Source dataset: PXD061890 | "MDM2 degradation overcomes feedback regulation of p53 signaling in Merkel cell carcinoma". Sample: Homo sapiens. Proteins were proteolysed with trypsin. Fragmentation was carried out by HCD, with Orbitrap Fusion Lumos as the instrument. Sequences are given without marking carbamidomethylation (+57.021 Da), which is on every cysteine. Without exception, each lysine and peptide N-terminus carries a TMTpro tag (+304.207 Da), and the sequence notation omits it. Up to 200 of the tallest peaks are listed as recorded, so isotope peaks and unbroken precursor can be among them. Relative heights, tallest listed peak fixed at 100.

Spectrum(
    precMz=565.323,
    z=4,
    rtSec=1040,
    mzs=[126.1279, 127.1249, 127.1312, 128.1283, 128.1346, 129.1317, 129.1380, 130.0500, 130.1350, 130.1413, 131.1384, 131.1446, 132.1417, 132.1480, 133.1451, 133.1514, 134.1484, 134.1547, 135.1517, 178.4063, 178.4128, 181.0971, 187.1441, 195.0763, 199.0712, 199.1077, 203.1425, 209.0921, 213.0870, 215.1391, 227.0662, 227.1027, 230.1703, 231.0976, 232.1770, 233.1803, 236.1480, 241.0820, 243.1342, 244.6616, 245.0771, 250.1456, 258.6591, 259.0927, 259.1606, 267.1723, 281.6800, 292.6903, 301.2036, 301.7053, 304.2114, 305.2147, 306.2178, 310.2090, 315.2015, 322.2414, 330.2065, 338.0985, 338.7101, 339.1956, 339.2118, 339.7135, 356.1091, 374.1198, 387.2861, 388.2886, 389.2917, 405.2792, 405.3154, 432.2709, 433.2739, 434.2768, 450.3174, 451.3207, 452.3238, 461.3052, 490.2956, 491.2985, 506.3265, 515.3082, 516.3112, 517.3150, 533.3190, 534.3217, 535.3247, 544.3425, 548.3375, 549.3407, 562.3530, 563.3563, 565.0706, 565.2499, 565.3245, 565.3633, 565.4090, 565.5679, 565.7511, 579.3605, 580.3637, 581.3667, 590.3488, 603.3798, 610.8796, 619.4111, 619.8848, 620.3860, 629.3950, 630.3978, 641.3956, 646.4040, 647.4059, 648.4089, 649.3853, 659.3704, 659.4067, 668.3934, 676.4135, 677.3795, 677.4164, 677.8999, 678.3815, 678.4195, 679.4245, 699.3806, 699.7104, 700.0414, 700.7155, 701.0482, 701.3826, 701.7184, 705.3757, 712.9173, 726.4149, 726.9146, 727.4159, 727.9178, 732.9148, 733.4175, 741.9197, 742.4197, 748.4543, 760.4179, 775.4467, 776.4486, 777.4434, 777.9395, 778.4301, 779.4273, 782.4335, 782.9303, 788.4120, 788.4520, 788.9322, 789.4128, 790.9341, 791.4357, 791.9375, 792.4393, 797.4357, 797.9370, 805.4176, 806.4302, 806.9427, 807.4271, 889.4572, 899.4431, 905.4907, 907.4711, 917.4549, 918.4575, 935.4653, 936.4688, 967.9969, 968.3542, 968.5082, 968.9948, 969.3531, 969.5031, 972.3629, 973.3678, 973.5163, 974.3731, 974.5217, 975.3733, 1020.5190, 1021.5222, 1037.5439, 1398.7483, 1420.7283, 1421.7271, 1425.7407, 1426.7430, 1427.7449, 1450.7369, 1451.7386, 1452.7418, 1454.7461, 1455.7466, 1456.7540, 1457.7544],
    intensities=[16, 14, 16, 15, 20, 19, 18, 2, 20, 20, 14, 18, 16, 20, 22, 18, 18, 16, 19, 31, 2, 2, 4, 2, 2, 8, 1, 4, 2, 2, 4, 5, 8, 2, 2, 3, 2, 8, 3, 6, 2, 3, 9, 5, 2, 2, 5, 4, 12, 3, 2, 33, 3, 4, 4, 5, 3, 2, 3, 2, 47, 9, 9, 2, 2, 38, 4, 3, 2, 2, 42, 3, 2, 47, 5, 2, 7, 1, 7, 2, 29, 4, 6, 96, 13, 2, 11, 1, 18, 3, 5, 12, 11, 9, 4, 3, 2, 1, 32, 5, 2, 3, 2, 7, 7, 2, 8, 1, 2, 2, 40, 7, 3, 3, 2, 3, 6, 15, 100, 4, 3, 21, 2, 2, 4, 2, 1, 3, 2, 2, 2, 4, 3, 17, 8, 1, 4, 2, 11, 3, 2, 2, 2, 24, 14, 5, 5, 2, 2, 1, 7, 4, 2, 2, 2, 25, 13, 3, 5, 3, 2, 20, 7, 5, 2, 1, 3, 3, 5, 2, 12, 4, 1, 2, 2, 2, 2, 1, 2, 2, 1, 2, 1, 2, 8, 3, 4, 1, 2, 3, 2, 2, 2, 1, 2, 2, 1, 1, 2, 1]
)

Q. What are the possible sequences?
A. QTIEEDKEPEK [very strong, 99%]

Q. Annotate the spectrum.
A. 677.4164: y3, 534.3217: b2, 339.2118: y3^2+, 451.3207: y1, 433.2739: b1, 647.4059: b3, 305.2147: tag ion, 580.3637: y2, 516.3112: b2-18, 791.4357: b8^2+, 776.4486: b4, 133.1451: tag reporter, 678.4195: y3 isotope, 128.1346: tag reporter, 130.1413: tag reporter, 132.1480: tag reporter, 130.1350: tag reporter, 129.1317: tag reporter, 135.1517: tag reporter, 129.1380: tag reporter, 562.3530: y2-18, 131.1446: tag reporter, 133.1514: tag reporter, 134.1484: tag reporter, 726.9146: b7^2+, 134.1547: tag reporter, 132.1417: tag reporter, 127.1312: tag reporter, 126.1279: tag reporter, 677.3795: internal EDK, 128.1283: tag reporter, 127.1249: tag reporter, 131.1384: tag reporter, 535.3247: b2 isotope, 791.9375: b8^2+ isotope, 565.3245: precursor^4+, 741.9197: y7^2+, 548.3375: internal DK, 339.7135: y3^2+ isotope, 356.1091: internal EED-18, 199.1077: internal EP-28, 727.4159: b7^2+ isotope, 629.3950: b3-18, 1020.5190: b6, 241.0820: internal EE-18, 619.4111: a3, 619.8848: y5^2+, 506.3265: a2, 648.4089: b3 isotope, 227.1027: internal EP, 259.0927: internal EE, 452.3238: y1 isotope, 797.4357: y8-18^2+, 281.6800: y2-18^2+, 581.3667: y2 isotope, 732.9148: y7-18^2+, 209.0921: internal EP-18, 187.1441: internal TI-28, 517.3150: b2-18 isotope, 227.0662: internal ED-18, 788.4520: y4-18, 742.4197: y7^2+ isotope, 905.4907: b5, 434.2768: b1 isotope, 659.3704: internal EDK-18, 678.3815: internal EDK isotope, 797.9370: y8-18^2+ isotope, 405.2792: a1, 1021.5222: b6 isotope, 792.4393: b8^2+ 2nd isotope, 668.3934: y6-18^2+, 330.2065: y3-18^2+, 306.2178: tag ion isotope, 563.3563: y2-18 isotope, 243.1342: internal IE, 374.1198: internal EED, 620.3860: y5^2+ isotope, 610.8796: y5-18^2+, 231.0976: internal EE-28, 215.1391: internal TI, 748.4543: a4, 782.4335: b8-18^2+, 733.4175: y7-18^2+ isotope, 679.4245: y3 2nd isotope, 245.0771: internal ED, 659.4067: y3-18, 549.3407: internal DK isotope, 782.9303: b8-18^2+ isotope, 630.3978: b3-18 isotope, 727.9178: b7^2+ 2nd isotope